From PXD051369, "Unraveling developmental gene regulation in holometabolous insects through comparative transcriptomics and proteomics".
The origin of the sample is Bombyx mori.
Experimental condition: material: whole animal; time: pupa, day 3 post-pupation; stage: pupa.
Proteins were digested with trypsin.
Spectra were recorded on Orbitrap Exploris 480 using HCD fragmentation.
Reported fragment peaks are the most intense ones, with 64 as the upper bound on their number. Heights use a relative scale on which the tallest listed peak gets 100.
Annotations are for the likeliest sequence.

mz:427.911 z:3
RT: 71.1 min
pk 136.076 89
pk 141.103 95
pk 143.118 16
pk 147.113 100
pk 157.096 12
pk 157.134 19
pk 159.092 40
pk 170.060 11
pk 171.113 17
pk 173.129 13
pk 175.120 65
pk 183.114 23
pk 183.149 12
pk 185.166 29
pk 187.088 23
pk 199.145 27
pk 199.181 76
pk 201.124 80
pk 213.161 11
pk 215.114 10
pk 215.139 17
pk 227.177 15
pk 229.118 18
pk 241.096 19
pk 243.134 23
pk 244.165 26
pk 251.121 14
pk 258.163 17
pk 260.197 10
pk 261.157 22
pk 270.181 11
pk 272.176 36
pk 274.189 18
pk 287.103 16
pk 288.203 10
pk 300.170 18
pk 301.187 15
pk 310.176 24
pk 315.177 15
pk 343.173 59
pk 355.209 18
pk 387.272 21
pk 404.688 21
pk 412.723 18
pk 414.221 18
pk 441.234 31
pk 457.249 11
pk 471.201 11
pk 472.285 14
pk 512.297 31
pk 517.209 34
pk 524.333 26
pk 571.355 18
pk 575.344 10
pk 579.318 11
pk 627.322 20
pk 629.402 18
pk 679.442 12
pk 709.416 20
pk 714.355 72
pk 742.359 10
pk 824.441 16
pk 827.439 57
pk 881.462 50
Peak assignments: 175.120 -> y1, 288.203 -> y2, 512.297 -> y4, 627.322 -> y5, 714.355 -> y6, 827.439 -> y7, 414.221 -> y7^2, 227.177 -> b2, 199.181 -> a2
Proposed sequence: LIEVLSDSHLR, confident
Formula: C56H96N16O18
Explained intensity: 21%
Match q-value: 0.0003
Neutral mass: 1280.711 Da
Stretches of unproven order: E3-V4, S8-H9
Probable co-eluting peptide: LWVGNGEHIVR, charge 3, m/z 427.24; its peaks: 274.189 -> y2, 300.170 -> b2, 387.272 -> y3, 524.333 -> y4, 824.441 -> y7, 881.462 -> y8